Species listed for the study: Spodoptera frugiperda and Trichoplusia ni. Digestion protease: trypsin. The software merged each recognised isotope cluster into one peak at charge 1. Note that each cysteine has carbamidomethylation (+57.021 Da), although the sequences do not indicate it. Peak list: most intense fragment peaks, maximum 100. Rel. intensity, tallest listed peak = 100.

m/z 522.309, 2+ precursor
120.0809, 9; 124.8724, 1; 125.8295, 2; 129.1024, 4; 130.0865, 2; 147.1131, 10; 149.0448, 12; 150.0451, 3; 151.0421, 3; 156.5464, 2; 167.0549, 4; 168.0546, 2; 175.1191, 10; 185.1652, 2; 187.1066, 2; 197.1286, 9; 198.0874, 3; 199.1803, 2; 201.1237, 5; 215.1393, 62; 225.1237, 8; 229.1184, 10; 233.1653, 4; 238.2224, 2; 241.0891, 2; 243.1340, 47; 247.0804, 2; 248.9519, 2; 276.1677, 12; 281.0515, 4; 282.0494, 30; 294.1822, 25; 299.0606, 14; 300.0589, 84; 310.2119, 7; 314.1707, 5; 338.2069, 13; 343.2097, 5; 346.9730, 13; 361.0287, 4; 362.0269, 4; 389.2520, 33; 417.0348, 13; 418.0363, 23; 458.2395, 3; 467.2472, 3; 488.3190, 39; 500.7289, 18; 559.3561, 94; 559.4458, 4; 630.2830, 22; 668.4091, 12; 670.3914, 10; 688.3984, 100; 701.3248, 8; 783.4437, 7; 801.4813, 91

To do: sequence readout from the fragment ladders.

The precursor, m/z 522.309 with charge state 2+, has neutral mass 1042.603 Da.

For the y series, read from the C-terminus and start from water plus a proton (19.018):
y1 175.1191: +156.1013 = R
y2 276.1677: +101.0486 = T
y3 389.2520: +113.0843 = L/I
y4 488.3190: +99.0670 = V
y5 559.3561: +71.0371 = A
y6 688.3984: +129.0423 = E
y7 801.4813: +113.0829 = L/I
Subtract the last y ion from the whole peptide (MH+): 242.13 = possibly E + L/I, or K + N (order not shown)

Result: <242.13>LEAVLTR, incomplete where a mass is shown. Read L as L or I.

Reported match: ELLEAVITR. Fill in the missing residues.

242.13 = EL (calculated 242.127)
Its calculated mass is 1042.602 Da, and the precursor gives 1042.603.

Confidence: 99%
Labelled peaks: 175.12 y1, 215.14 a2, 225.12 b2-H2O, 243.13 b2, 276.17 y2, 314.17 internal-LEA, 338.21 b3-H2O, 389.25 y3, 467.25 b4-H2O, 488.32 y4, 559.36 y5, 670.39 y6-H2O, 688.40 y6, 801.48 y7